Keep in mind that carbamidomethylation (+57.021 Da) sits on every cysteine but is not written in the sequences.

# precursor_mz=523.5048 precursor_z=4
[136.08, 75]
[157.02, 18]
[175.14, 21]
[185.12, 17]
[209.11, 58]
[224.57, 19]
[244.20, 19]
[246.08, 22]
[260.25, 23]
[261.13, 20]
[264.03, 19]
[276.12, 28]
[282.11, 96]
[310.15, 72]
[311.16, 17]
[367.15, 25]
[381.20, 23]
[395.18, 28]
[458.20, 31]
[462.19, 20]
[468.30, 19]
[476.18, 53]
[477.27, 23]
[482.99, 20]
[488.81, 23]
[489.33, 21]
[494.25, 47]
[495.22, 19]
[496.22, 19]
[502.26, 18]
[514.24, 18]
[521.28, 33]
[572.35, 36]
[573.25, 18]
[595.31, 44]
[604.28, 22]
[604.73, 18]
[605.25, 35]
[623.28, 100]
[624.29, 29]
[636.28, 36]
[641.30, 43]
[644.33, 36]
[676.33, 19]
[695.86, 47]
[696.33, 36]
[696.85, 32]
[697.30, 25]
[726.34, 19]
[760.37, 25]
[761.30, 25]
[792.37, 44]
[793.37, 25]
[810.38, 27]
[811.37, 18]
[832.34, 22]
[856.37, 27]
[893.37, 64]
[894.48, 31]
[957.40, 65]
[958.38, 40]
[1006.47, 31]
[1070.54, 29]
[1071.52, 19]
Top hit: AHTPSFVGSHITGYDNM(ox)LK (high)
Modified residues: oxidation on M17; Formula: C92H139N25O29S; Precursor error: +0.5 ppm; Share of listed intensity explained: 47%; Backbone bonds with an ion: 12 of 18; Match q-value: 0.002; Protein's organism: Trichodesmium erythraeum; Measured neutral mass: 2089.990 Da
Labelled peaks:
ion	m/z
b6-H2O	623.28
a3	282.11
Y immonium	136.08
b3	310.15
y8	957.40
b2	209.11
b5-H2O	476.18
b5	494.25
b6	641.30
y8 isotope	958.38
y5	636.28
y4	521.28
y9	1070.54
b6-H2O isotope	624.29
y7	856.37
b5-H2O isotope	477.27
y2	260.25
y10²⁺	604.28
y13²⁺	726.34
y9 isotope	1071.52
b5 isotope	495.22
y12²⁺	676.33
b10-H2O²⁺	502.26

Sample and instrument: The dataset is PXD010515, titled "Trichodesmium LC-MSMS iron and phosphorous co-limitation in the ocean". Material from Trichodesmium erythraeum IMS101 was analysed. The digest was prepared with trypsin. The instrument used was Orbitrap Fusion. Low-resolution MS/MS; allow 0.5 m/z on fragment masses.